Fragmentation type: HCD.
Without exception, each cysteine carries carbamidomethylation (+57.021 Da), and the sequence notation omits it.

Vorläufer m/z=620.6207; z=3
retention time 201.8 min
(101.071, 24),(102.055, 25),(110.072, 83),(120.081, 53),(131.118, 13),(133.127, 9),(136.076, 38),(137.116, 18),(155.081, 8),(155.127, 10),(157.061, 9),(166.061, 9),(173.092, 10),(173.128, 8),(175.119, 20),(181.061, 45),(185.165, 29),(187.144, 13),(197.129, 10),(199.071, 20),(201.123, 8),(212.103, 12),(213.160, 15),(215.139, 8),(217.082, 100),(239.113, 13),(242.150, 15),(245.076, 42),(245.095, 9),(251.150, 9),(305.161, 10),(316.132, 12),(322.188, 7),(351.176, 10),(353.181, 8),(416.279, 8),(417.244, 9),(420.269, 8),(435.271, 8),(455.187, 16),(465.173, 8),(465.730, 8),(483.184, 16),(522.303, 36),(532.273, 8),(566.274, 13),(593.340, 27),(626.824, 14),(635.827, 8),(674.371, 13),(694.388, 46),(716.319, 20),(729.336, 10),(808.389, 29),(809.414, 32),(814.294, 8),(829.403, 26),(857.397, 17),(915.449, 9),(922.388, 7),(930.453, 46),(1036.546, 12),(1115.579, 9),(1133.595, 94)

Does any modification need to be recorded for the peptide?
No, nothing to report.

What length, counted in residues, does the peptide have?
A total of 16 residues.

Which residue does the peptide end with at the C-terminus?
Residue: arginine (R).

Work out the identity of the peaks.
217.082: a(2)
1133.595: y(10)
110.072: Imm-H
120.081: Imm-F
694.388: y(6)
245.076: b(2)
522.303: y(4)
809.414: y(7)
808.389: y(14)(2+)
593.340: y(5)
102.055: Imm-E
175.119: y(1)
483.184: int. DETH
626.824: y(11)-H2O(2+)
239.113: int. TH
212.103: int. PN
1036.546: y(9)
173.092: int. TA
305.161: y(2)-NH3
1115.579: y(10)-H2O
635.827: y(11)(2+)
201.123: int. SL
435.271: y(3)
173.128: int. SL-CO
155.081: int. TA-H2O
322.188: y(2)

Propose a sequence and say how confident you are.
DEDETHPNIDTASLFR
Probability correct: 0.99

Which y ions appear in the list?
y1, y2, y3, y4, y5, y6, y7, y9, y10, y11 and y14.

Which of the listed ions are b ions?
b2.

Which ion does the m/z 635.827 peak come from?
m/z 635.827 is assigned as y(11)(2+), that is, the last 11 residues (HPNIDTASLFR), charge 2+.